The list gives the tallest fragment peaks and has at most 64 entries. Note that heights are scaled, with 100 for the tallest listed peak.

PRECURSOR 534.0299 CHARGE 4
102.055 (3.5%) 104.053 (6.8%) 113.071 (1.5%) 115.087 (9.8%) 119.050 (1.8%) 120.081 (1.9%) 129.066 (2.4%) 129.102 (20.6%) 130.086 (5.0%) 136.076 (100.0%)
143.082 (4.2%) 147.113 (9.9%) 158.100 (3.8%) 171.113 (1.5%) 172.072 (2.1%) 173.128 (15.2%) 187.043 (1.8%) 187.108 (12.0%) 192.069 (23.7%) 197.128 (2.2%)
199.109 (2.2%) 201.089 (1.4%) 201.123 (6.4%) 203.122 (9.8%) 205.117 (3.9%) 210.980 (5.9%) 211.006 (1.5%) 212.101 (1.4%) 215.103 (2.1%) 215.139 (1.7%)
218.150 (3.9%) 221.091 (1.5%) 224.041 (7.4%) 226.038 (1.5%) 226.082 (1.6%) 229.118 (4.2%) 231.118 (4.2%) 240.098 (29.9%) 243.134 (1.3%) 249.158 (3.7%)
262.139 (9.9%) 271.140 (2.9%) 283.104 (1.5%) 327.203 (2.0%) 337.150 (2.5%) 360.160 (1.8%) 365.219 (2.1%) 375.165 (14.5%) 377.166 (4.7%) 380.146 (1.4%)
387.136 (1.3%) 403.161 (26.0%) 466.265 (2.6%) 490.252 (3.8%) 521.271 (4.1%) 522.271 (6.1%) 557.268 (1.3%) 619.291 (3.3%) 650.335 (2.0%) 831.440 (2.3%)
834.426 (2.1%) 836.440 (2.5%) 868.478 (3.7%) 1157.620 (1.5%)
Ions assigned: 147.113: y1; 218.150: y2; 365.219: y3; 466.265: y4; 831.440: y7; 1157.620: y10; 143.082: b2; 834.426: b16++; 129.102: y1-H2O; 130.086: y1-NH3; 201.123: y2-NH3; 115.087: a2; 271.140: int(NGV); 327.203: int(PTK); 102.055: imm(E); 120.081: imm(F); 136.076: imm(Y)
What it could be:
1. AAENGVLYGTPTKHEVTFAK (90%)
Formula: C96H149N25O30 | Monoisotopic mass: 2132.0902 Da | Mass error: +0.1 ppm | Share of listed intensity explained: 42% | Organism: Bacillus subtilis | Residues the ladder does not order: E3-T10, P11-K13, H14-V16

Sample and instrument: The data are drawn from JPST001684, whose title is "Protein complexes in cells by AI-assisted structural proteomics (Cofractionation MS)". The sample under study is from Bacillus subtilis subsp. subtilis str. 168. The sample: strain: 168. Enzyme used for proteolysis: trypsin. Instrument for these spectra: Q Exactive.